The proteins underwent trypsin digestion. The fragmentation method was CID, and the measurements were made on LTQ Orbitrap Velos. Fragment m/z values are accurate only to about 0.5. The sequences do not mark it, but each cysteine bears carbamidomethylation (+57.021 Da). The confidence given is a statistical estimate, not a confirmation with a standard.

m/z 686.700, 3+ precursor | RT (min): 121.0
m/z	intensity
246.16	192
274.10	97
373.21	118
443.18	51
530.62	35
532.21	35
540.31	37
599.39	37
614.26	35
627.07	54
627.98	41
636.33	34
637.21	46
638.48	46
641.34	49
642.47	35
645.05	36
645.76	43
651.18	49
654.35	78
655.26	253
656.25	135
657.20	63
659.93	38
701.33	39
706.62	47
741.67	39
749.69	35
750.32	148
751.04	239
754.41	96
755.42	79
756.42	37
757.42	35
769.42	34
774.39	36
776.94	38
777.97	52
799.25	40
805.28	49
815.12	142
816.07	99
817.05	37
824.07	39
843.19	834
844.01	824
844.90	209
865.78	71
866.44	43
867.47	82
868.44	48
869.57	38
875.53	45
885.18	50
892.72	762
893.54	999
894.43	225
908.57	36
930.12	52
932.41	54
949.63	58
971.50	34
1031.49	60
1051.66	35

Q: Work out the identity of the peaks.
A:
246.16  a2
274.10  b2
373.21  b3
443.18  y3
655.26  y5
656.25  y5 13C
750.32  y13++
751.04  b14++
754.41  y6
805.28  b7
815.12  y14++
843.19  y15++
867.47  y7
868.44  y7 13C
892.72  y16++
949.63  y17++
1051.66  y9

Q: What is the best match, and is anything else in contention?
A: CLVGEFVSDALLVPDK(+4.03)CK(+4.03)
P(correct): 99%

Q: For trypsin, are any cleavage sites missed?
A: There are none.

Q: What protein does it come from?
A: Amyloid-beta precursor protein (APP, P05067), residues 117 to 134.